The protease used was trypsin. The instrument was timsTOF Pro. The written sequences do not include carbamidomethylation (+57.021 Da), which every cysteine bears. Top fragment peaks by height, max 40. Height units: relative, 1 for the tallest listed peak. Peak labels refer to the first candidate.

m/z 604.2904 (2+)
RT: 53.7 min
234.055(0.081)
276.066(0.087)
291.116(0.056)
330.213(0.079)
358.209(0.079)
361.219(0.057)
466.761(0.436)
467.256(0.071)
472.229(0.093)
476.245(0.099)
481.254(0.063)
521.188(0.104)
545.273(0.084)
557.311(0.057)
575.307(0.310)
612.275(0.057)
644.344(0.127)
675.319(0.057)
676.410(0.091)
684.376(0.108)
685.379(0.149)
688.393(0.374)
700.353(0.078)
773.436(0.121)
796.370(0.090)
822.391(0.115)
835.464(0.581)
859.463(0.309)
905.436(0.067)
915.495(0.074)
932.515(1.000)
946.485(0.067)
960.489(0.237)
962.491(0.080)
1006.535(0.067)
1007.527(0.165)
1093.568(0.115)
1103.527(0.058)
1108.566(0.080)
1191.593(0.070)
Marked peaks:
276.066 b2
358.209 int. PFI
361.219 y3
466.761 y8^2
476.245 y4
557.311 y5-H2O
575.307 y5
688.393 y6
835.464 y7
915.495 y8-NH3
932.515 y8
Match: DCPFIVDSVR (confidence 99%)
Mods: only the fixed ones
Molecular formula: C52H82N14O17S
Precursor mass error: -3.4 ppm
Cleavages seen: 6 of 9
Residues whose order the peaks leave open: D1-C2, S8-R10